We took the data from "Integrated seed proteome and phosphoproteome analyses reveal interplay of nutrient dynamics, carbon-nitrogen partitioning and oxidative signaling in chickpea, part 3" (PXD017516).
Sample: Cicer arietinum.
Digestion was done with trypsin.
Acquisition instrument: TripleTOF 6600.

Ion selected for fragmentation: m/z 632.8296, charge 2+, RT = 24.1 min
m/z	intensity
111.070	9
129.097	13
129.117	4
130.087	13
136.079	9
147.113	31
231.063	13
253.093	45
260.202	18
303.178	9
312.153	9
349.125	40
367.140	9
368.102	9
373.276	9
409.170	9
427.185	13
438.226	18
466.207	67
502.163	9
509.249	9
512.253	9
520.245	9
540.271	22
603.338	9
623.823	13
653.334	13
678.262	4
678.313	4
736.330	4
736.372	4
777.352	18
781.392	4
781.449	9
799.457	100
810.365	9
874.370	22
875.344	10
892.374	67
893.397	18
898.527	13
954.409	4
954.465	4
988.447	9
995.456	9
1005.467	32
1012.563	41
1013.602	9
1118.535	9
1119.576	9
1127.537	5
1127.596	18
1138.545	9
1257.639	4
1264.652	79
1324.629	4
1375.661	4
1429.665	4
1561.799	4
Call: HDNVPVDDIIK
Estimated confidence: firm, 99%
Next best: none in contention
PTMs: none | Elemental formula: C55H89N15O19 | Calculated mass: 1263.6459 Da | Bonds covered: 9 of 10 | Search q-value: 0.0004 | Observed mass: 1263.645 Da
Matched peaks: 130.087 (y_1-NH3); 147.113 (y_1); 231.063 (int DD); 253.093 (b_2); 260.202 (y_2); 349.125 (b_3-H2O); 367.140 (b_3); 373.276 (y_3); 427.185 (int PVDD); 466.207 (b_4); 540.271 (int PVDDI); 603.338 (y_5); 623.823 (p-H2O^2); 777.352 (b_7); 781.449 (y_7-H2O); 799.457 (y_7); 874.370 (b_8-H2O); 875.344 (b_8-NH3); 892.374 (b_8); 898.527 (y_8); 988.447 (b_9-NH3); 1005.467 (b_9); 1012.563 (y_9); 1118.535 (b_10); 1127.596 (y_10); 1264.652 (p)